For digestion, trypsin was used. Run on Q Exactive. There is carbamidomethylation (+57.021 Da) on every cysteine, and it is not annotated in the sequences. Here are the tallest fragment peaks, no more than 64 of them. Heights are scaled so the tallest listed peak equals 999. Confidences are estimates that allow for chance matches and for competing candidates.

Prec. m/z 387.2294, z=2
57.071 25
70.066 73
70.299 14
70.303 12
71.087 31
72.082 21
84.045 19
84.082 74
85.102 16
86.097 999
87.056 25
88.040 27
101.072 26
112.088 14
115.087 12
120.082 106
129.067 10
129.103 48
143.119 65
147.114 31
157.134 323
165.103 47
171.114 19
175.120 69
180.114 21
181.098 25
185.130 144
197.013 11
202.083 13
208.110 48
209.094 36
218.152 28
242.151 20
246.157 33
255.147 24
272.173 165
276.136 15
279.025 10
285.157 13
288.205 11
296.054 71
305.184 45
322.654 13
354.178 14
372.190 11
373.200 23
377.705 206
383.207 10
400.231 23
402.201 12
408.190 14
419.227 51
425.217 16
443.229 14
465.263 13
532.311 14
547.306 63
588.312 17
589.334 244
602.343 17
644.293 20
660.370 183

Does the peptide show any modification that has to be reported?
None.

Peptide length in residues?
Residues: 8.

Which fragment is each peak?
[(86.10, "imm(L/I)"), (157.13, "a2+"), (589.33, "y6+"), (660.37, "y7+"), (185.13, "b2+"), (84.08, "imm(K-NH3)"), (143.12, "int GL-CO"), (419.23, "y4+"), (129.10, "y1-H2O+"), (305.18, "y3+"), (147.11, "y1+"), (218.15, "y2+"), (101.07, "int AG-CO"), (87.06, "imm(N)"), (242.15, "b3+"), (171.11, "int GL"), (532.31, "y5+"), (285.16, "int GLN"), (202.08, "int NS"), (402.20, "y4-NH3+"), (372.19, "int GLNS"), (129.07, "int AG")]

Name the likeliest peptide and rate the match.
LAGLNSAK
Confidence in the match: high, 99%